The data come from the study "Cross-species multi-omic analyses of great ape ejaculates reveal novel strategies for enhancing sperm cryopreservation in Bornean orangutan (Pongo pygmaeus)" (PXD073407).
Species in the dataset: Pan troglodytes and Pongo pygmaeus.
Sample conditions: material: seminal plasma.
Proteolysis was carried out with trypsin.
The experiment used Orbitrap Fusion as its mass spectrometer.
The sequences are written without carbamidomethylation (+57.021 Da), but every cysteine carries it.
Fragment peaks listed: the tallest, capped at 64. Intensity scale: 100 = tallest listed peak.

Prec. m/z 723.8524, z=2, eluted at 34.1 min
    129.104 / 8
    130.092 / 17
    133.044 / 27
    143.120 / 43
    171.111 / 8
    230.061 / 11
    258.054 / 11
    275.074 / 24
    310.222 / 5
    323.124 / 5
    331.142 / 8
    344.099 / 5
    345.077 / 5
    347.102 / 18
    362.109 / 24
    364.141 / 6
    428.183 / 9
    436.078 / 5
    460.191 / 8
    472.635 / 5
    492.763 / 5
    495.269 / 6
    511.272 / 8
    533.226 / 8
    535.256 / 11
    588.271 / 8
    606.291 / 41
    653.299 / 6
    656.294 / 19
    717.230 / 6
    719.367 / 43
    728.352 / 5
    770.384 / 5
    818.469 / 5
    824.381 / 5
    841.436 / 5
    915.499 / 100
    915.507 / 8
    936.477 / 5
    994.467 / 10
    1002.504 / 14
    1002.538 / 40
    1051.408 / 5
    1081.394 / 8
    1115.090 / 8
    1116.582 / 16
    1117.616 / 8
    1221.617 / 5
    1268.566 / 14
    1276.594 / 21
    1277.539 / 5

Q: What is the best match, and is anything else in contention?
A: AVCNSPVIACDLK 0.99

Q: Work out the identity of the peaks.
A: 535.256 (y_4), 606.291 (y_5), 719.367 (y_6), 915.499 (y_8), 1002.538 (y_9), 1116.582 (y_10), 1276.594 (y_11), 171.111 (b_2), 331.142 (b_3), 728.352 (b_7), 841.436 (b_8), 129.104 (y_1-H2O), 588.271 (y_5-H2O), 492.763 (y_9-H2O^2+), 824.381 (b_8-NH3), 143.120 (a_2), 347.102 (internal ACD), 460.191 (internal IACD), 133.044 (immonium C(cam))

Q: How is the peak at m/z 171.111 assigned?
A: Assignment for m/z 171.111: b_2, i.e. the first 2 residues (AV), charge 1+.